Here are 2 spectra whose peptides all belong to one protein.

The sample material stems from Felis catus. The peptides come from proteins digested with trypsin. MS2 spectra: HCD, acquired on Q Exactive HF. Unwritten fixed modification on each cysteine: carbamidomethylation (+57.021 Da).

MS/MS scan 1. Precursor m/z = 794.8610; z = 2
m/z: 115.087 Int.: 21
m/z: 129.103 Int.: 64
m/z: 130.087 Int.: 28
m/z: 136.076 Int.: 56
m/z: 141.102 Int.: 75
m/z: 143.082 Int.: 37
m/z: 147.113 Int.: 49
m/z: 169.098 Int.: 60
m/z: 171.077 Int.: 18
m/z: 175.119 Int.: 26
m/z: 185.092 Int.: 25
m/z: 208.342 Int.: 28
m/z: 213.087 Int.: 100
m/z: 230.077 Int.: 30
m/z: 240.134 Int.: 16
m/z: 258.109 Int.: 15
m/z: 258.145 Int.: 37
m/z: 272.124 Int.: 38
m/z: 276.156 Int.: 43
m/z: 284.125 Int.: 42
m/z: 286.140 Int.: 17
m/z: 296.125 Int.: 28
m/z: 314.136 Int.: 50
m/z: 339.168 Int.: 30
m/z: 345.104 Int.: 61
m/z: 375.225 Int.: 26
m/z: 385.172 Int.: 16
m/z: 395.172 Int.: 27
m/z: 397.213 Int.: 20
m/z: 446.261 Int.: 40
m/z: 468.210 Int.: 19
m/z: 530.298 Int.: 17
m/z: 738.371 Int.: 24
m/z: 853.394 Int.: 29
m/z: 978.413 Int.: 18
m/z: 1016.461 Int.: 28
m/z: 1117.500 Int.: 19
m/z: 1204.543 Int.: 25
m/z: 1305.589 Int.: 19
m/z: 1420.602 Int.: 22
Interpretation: APDTSTYDYEAVEK (very strong)
Labelled peaks: y1-H2O (129.103), y1-NH3 (130.087), imm Y (136.076), a2 (141.102), y1 (147.113), b2 (169.098), internal PD-CO (185.092), internal PD (213.087), y2-H2O (258.145), y2 (276.156), b3 (284.125), internal PDT-H2O (296.125), internal PDT (314.136), y3 (375.225), b4 (385.172), y4 (446.261), y6 (738.371), y7 (853.394), y8 (1016.461), y9 (1117.500), y10 (1204.543), y11 (1305.589), y12 (1420.602)

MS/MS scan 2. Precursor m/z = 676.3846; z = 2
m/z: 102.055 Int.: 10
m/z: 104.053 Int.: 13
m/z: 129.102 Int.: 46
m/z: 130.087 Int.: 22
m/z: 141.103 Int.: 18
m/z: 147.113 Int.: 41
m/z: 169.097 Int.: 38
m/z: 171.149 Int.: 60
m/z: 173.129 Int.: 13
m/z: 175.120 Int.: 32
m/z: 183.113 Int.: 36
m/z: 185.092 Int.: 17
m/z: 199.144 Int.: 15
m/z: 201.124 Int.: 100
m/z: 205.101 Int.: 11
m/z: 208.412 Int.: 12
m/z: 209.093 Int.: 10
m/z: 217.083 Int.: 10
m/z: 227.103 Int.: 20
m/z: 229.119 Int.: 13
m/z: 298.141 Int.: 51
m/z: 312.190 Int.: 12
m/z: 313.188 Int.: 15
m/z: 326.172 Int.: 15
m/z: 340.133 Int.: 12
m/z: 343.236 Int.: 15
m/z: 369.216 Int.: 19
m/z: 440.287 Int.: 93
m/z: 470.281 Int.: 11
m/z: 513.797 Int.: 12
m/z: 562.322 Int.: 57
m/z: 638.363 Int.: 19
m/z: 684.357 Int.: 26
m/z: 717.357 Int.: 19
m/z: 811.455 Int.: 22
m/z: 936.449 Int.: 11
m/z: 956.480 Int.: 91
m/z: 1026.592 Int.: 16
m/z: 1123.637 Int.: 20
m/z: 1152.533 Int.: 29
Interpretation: EVPSKEELPPVK (very strong)
Labelled peaks: a1 (102.055), y1-H2O (129.102), y1-NH3 (130.087), y1 (147.113), internal PS (185.092), a2 (201.124), b2 (229.119), internal PSK (313.188), b3 (326.172), y3 (343.236), y4 (440.287), y8^2 (470.281), y9^2 (513.797), y10^2 (562.322), internal PSKEEL (684.357), y7 (811.455), y9 (1026.592), y10 (1123.637)

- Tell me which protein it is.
  Microtubule associated protein 1B (MAP1B, A0ABI7Y8G7).